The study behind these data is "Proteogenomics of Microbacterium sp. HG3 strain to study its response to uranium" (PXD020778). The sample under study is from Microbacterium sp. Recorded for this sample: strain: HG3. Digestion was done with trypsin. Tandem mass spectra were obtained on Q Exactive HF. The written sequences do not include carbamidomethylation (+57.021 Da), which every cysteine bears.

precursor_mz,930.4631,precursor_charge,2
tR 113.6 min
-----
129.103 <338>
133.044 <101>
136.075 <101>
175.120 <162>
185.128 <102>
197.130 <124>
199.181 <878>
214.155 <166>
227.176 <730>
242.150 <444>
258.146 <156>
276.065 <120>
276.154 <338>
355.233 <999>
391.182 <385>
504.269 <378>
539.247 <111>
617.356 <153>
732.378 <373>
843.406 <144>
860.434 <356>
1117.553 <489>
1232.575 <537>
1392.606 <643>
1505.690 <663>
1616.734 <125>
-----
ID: ILQLCDWAQDLLDEK
Confidence: 0.75
Alternative assignments: IIQLCDWAQDLLDEK 0.25
The sequence fits with Ile and with Leu.
Peaks accounted for, assuming the first:
* 276.15 = y2
* 391.18 = y3
* 504.27 = y4
* 617.36 = y5
* 732.38 = y6
* 860.43 = y7
* 1117.55 = y9
* 1232.58 = y10
* 1392.61 = y11
* 1505.69 = y12
* 227.18 = b2
* 355.23 = b3
* 129.10 = y1-18
* 258.15 = y2-18
* 843.41 = y7-17
* 1616.73 = y13-17
* 199.18 = a2
* 214.16 = LQ-28 internal
* 242.15 = LQ internal
* 276.07 = CD internal
* 133.04 = imm. C(cam)